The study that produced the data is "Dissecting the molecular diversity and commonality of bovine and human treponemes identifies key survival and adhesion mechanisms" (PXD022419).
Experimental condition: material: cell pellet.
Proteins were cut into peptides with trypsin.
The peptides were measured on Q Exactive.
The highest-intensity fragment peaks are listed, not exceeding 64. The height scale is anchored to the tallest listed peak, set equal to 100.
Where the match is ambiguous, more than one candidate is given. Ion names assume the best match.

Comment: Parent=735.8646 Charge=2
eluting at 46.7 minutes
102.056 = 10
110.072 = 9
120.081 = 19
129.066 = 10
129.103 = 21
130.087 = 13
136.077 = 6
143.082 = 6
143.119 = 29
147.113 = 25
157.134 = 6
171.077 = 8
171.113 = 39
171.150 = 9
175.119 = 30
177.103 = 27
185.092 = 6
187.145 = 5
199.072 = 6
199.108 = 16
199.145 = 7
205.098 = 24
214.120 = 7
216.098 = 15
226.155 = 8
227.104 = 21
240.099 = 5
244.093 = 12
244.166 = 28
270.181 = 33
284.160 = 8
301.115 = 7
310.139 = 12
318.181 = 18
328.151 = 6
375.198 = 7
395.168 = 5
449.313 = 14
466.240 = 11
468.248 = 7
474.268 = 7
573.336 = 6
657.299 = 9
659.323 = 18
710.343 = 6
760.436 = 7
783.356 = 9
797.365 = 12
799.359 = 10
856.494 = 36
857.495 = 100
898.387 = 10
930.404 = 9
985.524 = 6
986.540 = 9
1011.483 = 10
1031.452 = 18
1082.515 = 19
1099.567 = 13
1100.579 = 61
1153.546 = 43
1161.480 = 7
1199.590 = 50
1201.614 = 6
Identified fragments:
147.113	y1 +K
244.166	y2 +P
898.387	y9
1011.483	y10 +L
1082.515	y11 +A
1153.546	y12 +A
205.098	b2 +GF
318.181	b3 +I
573.336	b6 +AAL
710.343	b7 +D(+21.98)
129.103	y1-18
130.087	y1-17
226.155	y2-18
177.103	a2
120.081	immonium F
Best candidate: GFIAALDQSGGSTPK with a sodium ion in place of a proton (+21.982 Da); the site is not settled 0.90
Precursor neutral mass: 1469.715 Da